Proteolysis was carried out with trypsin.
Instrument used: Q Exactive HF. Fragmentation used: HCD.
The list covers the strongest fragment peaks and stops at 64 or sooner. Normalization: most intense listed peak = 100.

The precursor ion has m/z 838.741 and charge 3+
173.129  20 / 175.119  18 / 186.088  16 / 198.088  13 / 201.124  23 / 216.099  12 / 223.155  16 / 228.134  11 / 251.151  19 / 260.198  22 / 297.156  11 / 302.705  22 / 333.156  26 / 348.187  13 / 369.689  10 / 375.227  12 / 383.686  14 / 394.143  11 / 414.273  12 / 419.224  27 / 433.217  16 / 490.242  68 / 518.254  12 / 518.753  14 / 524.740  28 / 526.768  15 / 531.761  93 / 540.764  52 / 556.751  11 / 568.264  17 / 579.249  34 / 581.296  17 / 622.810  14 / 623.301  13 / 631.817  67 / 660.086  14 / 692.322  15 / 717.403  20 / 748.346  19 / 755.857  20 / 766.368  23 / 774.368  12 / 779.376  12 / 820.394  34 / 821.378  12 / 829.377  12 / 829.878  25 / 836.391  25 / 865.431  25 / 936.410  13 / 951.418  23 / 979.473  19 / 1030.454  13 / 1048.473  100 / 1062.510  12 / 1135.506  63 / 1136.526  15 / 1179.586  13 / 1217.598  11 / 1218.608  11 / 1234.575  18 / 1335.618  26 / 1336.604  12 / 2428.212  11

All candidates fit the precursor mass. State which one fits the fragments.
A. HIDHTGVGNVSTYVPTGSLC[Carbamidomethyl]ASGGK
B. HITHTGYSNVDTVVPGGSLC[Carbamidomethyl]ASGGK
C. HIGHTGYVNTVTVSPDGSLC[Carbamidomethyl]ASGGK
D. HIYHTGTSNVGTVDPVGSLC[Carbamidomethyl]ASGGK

Candidate C, HIGHTGYVNTVTVSPDGSLC[Carbamidomethyl]ASGGK.

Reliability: 0.99
Interpreted peaks:
173.13: TV-CO internal
198.09: NT-H2O internal
201.12: TV internal
216.10: NT internal
223.16: a2
251.15: b2
348.19: y4
383.69: b7 2+
419.22: y5
433.22: b8 2+
490.24: b9 2+
524.74: y11 2+
531.76: b10-H2O 2+
540.76: b10 2+
579.25: y6
581.30: b11-H2O 2+
631.82: b12-H2O 2+
748.35: b7-H2O
766.37: b7
779.38: y8
836.39: y9
865.43: b8
951.42: y10
979.47: b9
1030.45: y11-H2O
1048.47: y11
1062.51: b10-H2O
1135.51: y12
1179.59: b11
1234.58: y13
1335.62: y14